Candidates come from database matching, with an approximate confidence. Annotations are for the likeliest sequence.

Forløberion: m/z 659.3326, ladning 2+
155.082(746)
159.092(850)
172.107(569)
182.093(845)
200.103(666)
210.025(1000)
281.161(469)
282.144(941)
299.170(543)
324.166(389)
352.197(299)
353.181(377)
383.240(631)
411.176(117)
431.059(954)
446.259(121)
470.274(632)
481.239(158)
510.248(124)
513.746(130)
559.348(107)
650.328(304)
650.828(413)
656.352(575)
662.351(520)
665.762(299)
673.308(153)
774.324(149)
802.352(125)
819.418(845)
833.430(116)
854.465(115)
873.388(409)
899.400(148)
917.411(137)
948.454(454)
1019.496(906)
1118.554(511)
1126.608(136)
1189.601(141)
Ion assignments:
y3: 383.240
y4: 470.274
y5: 656.352
y6: 819.418
y7: 948.454
y8: 1019.496
y8^2+: 510.248
y9: 1118.554
y10: 1189.601
b2: 200.103
b3: 299.170
b2-18: 182.093
b3-18: 281.161
b3-17: 282.144
b4-18: 352.197
b4-17: 353.181
b5-18: 481.239
b8-18: 917.411
a2: 172.107
prec-18^2+: 650.328
prec-17^2+: 650.828
int(SHV): 324.166
int(WSH): 411.176
imm. W: 159.092
Call: QAVAEYWSHVK
Conf.: very strong
Formula: C61H88N16O17 | Cleavages seen: 8 of 10 | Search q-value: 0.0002 | Observed mass: 1316.651 Da

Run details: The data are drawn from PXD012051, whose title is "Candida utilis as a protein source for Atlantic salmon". The specimen is from Salmo salar. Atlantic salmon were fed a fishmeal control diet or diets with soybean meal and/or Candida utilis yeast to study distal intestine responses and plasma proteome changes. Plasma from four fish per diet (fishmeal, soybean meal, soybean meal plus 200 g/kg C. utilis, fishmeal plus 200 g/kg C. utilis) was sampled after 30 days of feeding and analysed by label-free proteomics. Sample details: material: blood plasma. The protease used was trypsin. What were the spectra measured on? Q Exactive.